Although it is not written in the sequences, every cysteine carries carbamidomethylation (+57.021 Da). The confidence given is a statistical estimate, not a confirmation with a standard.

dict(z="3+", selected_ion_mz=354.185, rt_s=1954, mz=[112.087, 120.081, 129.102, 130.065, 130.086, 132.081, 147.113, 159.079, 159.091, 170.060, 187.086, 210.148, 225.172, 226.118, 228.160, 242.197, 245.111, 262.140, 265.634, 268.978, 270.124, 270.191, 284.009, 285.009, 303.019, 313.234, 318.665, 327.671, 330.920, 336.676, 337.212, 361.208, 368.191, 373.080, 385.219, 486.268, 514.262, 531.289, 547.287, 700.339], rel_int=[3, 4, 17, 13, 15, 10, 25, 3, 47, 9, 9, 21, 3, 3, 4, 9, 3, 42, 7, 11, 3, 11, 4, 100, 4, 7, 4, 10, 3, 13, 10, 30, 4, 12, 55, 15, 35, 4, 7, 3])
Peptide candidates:
  RLDEWVDK - 99%
Modifications: none
Calculated monoisotopic mass: 1059.5349 Da
Share of listed intensity explained: 55%
Protein: Histone acetyltransferase KAT8 (KAT8, Q9H7Z6)
Residues: 99-106
Species: Homo sapiens
Precursor neutral mass: 1059.533 Da
Residues the ladder does not order: R1-L2
Interpreted peaks:
- 112.087: R-17 immonium
- 129.102: y1-18
- 130.086: y1-17
- 147.113: y1
- 159.091: W immonium
- 242.197: a2
- 245.111: y2-17
- 262.140: y2
- 265.634: y4-17^2
- 270.191: b2
- 361.208: y3
- 368.191: b3-17
- 385.219: b3
- 486.268: a4
- 514.262: b4
- 547.287: y4
- 700.339: b5

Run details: The sample was obtained from Homo sapiens. Cleaved with trypsin. Fragmentation type: HCD.